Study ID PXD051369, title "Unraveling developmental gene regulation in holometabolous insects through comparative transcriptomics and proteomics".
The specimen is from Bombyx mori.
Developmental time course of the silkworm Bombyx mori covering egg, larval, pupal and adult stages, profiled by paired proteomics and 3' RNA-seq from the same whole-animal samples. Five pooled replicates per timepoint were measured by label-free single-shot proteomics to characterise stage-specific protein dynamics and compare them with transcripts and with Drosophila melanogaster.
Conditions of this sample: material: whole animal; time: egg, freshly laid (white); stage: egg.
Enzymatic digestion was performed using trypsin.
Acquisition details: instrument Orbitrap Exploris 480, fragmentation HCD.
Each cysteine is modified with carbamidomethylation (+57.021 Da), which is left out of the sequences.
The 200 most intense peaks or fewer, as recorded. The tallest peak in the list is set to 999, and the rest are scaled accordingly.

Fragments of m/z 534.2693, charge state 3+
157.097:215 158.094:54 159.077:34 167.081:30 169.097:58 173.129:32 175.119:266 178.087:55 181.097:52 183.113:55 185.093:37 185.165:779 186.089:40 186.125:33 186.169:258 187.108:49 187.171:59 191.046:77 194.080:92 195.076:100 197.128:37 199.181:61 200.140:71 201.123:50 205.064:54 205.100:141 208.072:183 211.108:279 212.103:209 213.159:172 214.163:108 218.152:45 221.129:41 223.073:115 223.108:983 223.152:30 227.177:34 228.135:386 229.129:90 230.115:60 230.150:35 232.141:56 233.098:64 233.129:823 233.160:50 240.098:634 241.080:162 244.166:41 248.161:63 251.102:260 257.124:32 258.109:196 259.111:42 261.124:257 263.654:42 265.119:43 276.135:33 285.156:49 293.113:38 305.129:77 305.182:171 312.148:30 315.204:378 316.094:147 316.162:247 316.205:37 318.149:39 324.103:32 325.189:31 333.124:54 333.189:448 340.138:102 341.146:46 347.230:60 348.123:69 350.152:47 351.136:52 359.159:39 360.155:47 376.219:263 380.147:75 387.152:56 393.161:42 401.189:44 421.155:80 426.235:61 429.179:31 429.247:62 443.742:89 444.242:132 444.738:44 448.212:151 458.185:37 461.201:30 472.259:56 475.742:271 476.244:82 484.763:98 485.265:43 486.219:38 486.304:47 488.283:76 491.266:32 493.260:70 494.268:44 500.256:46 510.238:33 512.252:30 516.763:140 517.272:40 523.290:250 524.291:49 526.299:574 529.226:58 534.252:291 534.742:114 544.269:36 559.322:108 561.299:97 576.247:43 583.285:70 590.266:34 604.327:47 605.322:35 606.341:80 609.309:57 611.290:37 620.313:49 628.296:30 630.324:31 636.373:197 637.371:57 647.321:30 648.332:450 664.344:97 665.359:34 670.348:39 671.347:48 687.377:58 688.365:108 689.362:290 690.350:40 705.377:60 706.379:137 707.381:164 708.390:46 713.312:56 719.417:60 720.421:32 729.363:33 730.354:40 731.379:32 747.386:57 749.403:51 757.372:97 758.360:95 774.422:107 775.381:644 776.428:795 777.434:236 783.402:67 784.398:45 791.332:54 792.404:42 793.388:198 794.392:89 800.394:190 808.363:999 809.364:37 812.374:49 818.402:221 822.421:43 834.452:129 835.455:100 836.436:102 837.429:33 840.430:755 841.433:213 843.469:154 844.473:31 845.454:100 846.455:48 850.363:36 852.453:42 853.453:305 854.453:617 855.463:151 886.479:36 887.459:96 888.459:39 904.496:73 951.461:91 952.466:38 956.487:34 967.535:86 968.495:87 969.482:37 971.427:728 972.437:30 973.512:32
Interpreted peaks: 175.12 y1 +R | 488.28 y4 +ALE | 559.32 y5 +A | 687.38 y6 +Q | 845.45 y8 +AS | 973.51 y9 +Q | 258.11 b3 +AAD | 387.15 b4 +E | 458.19 b5 +A | 529.23 b6 +A | 628.30 b7 +V | 158.09 y1-NH3 | 670.35 y6-NH3 | 956.49 y9-NH3 | 240.10 b3-H2O | 230.12 a3 | 359.16 a4 | 259.11 b3 13C | 846.46 y8 13C
Hits:
1. AADEAAVQASQAALER 0.90
PTMs: none
Monoisotopic mass: 1599.7853 Da
Error: +0.5 ppm
Order not fixed by the main ion series: A1-D3, A9-S10, A13-E15
Likely also present: VQGM[Oxidation]LFAGTK/2 at m/z 534.28, with 228.14 b2 | 248.16 y2 | 285.16 b3 | 305.18 y3 | 376.22 y4 | 523.29 y5 | 636.37 y6 | 840.43 y8 | 968.50 y9